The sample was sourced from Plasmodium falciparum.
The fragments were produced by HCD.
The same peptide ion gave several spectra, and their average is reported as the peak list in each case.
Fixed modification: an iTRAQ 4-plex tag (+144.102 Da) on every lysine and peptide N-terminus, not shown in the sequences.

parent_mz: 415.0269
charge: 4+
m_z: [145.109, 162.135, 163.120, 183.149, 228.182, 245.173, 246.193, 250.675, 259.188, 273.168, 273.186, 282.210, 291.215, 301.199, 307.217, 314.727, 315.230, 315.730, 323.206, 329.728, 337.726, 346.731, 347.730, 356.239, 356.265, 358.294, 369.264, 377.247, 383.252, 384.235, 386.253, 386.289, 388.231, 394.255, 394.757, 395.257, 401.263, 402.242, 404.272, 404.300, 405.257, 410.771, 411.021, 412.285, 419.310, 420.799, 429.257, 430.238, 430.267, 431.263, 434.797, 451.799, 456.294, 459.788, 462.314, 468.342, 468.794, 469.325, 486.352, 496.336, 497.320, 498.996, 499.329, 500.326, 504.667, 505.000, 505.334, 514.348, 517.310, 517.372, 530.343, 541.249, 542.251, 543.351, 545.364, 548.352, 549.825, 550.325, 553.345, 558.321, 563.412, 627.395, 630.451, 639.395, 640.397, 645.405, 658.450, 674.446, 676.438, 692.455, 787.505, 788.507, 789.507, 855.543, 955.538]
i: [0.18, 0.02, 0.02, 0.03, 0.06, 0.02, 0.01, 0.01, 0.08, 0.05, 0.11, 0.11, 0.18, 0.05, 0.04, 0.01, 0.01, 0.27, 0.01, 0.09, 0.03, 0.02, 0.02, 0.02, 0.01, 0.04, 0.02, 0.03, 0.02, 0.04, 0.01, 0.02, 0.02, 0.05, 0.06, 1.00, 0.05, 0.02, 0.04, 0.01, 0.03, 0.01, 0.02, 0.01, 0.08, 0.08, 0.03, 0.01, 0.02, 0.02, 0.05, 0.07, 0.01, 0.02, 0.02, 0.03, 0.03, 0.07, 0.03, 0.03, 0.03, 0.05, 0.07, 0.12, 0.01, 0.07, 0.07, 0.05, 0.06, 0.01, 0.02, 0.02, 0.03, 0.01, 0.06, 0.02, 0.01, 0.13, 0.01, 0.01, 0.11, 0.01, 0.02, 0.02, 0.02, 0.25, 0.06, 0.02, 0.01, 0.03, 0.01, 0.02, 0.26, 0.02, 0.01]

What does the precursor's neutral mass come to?
M = (m/z − 1.00728) × 4 = 1656.078 Da.

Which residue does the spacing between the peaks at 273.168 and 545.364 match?
The residue matching the gap of 272.196 is lysine (K) with an iTRAQ 4-plex tag, residue mass 272.197.

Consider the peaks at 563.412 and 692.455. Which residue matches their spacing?
The step is 129.043; glutamate (E) has residue mass 129.043 and matches it.

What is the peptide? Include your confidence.
QKIPIPEKK [confident, 99%]

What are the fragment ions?
145.11: cleaved tag, 245.17: a1, 273.17: b1, 273.19: b2²⁺, 282.21: y2²⁺, 291.22: y1, 329.73: b3²⁺, 337.73: y3-H2O²⁺, 346.73: y3²⁺, 358.29: internal KI-CO, 384.24: internal EK-H2O, 386.25: y4-H2O²⁺, 386.29: internal KI, 395.26: y4²⁺, 402.24: internal EK, 410.77: prec-NH3⁴⁺, 411.02: prec-NH3⁴⁺ isotope, 434.80: b5²⁺, 451.80: y5²⁺, 456.29: b8³⁺, 462.31: y8³⁺, 500.33: y6²⁺, 517.37: a2, 545.36: b2, 548.35: y7-NH3²⁺, 563.41: y2, 630.45: a3, 658.45: b3, 674.45: y3-H2O, 692.46: y3, 789.51: y4

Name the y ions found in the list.
y1, y2, y3, y4, y5, y6 and y8.